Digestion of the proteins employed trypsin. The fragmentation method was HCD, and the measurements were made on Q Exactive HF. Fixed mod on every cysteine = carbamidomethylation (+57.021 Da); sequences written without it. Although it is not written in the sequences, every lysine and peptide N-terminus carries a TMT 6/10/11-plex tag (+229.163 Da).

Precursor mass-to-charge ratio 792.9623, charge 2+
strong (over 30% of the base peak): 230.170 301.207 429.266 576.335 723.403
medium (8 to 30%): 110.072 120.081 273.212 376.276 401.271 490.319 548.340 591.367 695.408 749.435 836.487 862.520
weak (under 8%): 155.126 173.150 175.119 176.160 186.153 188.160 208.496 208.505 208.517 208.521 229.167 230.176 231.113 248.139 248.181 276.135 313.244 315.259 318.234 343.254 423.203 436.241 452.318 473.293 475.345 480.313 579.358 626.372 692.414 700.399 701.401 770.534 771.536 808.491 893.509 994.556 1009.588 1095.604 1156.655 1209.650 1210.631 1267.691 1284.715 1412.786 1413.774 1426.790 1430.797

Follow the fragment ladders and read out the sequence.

Neutral precursor mass: 1583.910 Da, from m/z 792.9623 at charge 2+.

We read the y series from the C-terminus, starting from water plus a proton (19.018):
y1 376.276: +357.258 = K(+229.16)
y2 490.319: +114.043 = N
y3 591.367: +101.048 = T
y4 692.414: +101.047 = T
y5 749.435: +57.021 = G
y6 862.520: +113.085 = L/I
y7 1009.588: +147.068 = F
y8 1156.655: +147.067 = F
y9 1284.715: +128.060 = Q
Whole peptide (MH+) minus the last y ion: 300.20 = A with the terminal +229.16

b series, read from the N-terminus, starting from a proton (1.007):
b1 301.207: +300.200 = A with the terminal +229.16
b2 429.266: +128.059 = Q
b3 576.335: +147.069 = F
b4 723.403: +147.068 = F
b5 836.487: +113.084 = L/I
b6 893.509: +57.022 = G
b7 994.556: +101.047 = T
b8 1095.604: +101.048 = T
b9 1209.650: +114.046 = N
Delta (MH+ - H2O - last b): 357.26 = K(+229.16)

The peptide comes out as AQFFLGTTNK, calculated mass 1583.908 Da. Note that the steps do not separate L from I.

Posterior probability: 99%
Ions assigned:
120.081 → immonium F
230.170 → intact tag
248.139 → int. QF-CO
273.212 → a(1)
276.135 → int. QF
301.207 → b(1)
376.276 → y(1)
401.271 → a(2)
423.203 → int. QFF
429.266 → b(2)
473.293 → y(2)-NH3
490.319 → y(2)
548.340 → a(3)
576.335 → b(3)
591.367 → y(3)
692.414 → y(4)
695.408 → a(4)
723.403 → b(4)
749.435 → y(5)
808.491 → a(5)
836.487 → b(5)
862.520 → y(6)
893.509 → b(6)
994.556 → b(7)
1009.588 → y(7)
1095.604 → b(8)
1156.655 → y(8)
1209.650 → b(9)
1267.691 → y(9)-NH3
1284.715 → y(9)